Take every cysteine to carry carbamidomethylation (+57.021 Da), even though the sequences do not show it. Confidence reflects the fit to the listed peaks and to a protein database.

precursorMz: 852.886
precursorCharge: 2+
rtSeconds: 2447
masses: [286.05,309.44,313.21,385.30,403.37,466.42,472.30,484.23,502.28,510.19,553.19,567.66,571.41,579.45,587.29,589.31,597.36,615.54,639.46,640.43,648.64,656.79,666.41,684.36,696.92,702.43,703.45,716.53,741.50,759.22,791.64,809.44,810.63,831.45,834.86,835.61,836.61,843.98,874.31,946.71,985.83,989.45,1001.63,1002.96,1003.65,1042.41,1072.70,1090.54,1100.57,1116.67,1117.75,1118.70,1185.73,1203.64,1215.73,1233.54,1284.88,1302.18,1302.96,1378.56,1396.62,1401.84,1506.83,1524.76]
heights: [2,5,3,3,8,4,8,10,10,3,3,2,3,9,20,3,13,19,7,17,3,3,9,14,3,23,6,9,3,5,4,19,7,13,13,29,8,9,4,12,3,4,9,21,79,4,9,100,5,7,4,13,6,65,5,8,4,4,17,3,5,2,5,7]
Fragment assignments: 309.44 [y2]; 385.30 [b4-H2O]; 403.37 [b4]; 472.30 [y3]; 484.23 [b5-H2O]; 502.28 [b5]; 587.29 [y4]; 597.36 [b6-H2O]; 615.54 [b6]; 684.36 [b7-H2O]; 702.43 [b7]; 703.45 [b7 iso1]; 716.53 [y5]; 741.50 [b8-H2O]; 809.44 [y14^2+]; 831.45 [y6]; 843.98 [precursor-H2O^2+]; 946.71 [y7]; 989.45 [b10]; 1003.65 [y8]; 1090.54 [y9]; 1100.57 [b11-H2O]; 1118.70 [b11]; 1185.73 [y10-H2O]; 1203.64 [y10]; 1215.73 [b12-H2O]; 1233.54 [b12]; 1302.96 [y11]; 1378.56 [b13-H2O]; 1396.62 [b13]; 1401.84 [y12]; 1506.83 [b14-H2O]; 1524.76 [b14]
Proposed sequence: SSEVVLSGDDEDYQR[Label:13C(6)] (confidence 0.99)
Calculated mass: 1703.7582 Da; Explained intensity: 71%; Bonds covered: 13 of 14; Species: Mus musculus; Precursor neutral mass: 1703.757 Da; Residues whose order the peaks leave open: S2-E3

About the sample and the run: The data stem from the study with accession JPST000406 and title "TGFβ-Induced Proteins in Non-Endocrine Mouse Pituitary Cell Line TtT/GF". The analysed material came from Mus musculus. Sample conditions: strain: TtT/GF; material: cultured cells; silac mix: vehicle (light) and TGFβ (heavy); fraction: fraction 1. enzyme=trypsin. Which instrument? LTQ Orbitrap. MS2 resolution: low (0.5 m/z tolerance).